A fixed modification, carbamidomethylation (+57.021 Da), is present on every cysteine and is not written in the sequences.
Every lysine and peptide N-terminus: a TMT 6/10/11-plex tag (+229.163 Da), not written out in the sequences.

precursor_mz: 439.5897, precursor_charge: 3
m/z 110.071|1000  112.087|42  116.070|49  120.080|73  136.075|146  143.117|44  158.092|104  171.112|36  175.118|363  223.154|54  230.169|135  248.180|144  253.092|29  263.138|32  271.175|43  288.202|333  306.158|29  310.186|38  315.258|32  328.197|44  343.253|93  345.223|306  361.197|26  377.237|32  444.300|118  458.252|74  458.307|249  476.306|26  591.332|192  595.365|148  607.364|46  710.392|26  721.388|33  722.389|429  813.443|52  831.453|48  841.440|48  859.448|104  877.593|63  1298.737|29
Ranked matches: {"LTYDHIGLR": "near certain"}
Modifications: only the fixed ones; Formula: C57[13C]4H98N15[15N]O16; Theoretical neutral mass: 1315.7451 Da; Precursor mass error: +1.6 ppm; Bond coverage: 8 of 8; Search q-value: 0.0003
Ions assigned: 175.118: y1 | 288.202: y2 | 345.223: y3 | 458.307: y4 | 595.365: y5 | 710.392: y6 | 343.253: b1 | 444.300: b2 | 607.364: b3 | 722.389: b4 | 859.448: b5 | 158.092: y1-17 | 271.175: y2-17 | 328.197: y3-17 | 841.440: b5-18 | 315.258: a1 | 831.453: a5 | 143.117: int IG-28 | 171.112: int IG | 253.092: int DH | 110.071: imm(H) | 112.087: imm(R-17) | 136.075: imm(Y) | 230.169: intact tag

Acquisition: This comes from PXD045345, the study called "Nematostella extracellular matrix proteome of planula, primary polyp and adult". Species: Nematostella vectensis. Conditions of this sample: material: decellularized mesoglea (extracellular matrix). Proteolysis was carried out with trypsin. The mass spectrometer was Q Exactive.